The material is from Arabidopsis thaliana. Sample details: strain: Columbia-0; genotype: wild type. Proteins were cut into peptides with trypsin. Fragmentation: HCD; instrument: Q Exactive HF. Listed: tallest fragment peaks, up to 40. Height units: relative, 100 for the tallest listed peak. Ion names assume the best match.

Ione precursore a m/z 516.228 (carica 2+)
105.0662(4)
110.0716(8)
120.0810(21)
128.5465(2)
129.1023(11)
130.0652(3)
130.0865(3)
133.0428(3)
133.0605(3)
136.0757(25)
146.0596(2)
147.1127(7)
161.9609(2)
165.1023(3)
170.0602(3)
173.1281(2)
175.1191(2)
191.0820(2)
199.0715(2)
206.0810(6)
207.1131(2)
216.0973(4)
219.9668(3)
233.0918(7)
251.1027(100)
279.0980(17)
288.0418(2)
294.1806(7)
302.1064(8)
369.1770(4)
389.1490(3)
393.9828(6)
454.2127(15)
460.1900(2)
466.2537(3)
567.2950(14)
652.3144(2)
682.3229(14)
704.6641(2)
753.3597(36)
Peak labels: y1 at 147.1127 | y2 at 294.1806 | y3 at 454.2127 | y4 at 567.2950 | y5 at 682.3229 | y6 at 753.3597 | b2 at 279.0980 | y1-H2O at 129.1023 | y1-NH3 at 130.0865 | a2 at 251.1027 | int(DIC[+57.0215]) at 389.1490 | imm F at 120.0810 | imm C(cam) at 133.0428 | imm Y at 136.0757
Sequence: DYADIC[+57.0215]FK
Probability correct: 99%
Other candidates: none
Modifications: carbamidomethylation on C6
Molecular formula: C46H66N10O15S
Calculated monoisotopic mass: 1030.4430 Da
Matched intensity: 76%
Cleavages seen: 6 of 7
Order taken from the database: D1-Y2